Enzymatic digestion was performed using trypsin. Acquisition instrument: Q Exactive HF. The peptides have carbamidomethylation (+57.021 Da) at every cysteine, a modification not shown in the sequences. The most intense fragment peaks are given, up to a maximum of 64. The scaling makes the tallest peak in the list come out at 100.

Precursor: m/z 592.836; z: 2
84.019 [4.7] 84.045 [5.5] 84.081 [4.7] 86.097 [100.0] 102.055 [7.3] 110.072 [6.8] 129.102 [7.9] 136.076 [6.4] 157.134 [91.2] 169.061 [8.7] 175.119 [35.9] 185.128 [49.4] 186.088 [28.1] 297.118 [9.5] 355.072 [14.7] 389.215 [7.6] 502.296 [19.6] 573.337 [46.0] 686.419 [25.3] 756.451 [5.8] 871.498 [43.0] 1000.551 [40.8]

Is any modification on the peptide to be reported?
Nope.

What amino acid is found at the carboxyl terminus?
Arginine (R)

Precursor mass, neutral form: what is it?
Applying (m/z − 1.00728) × 2 yields 1183.657 Da.

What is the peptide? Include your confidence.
{"ALEGQIALVDR": "99%"}

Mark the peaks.
175.119 → y1
389.215 → y3
502.296 → y4
573.337 → y5
686.419 → y6
871.498 → y8
1000.551 → y9
185.128 → b2
157.134 → a2
186.088 → internal GQ
84.045 → imm E-H2O
86.097 → imm L/I
102.055 → imm E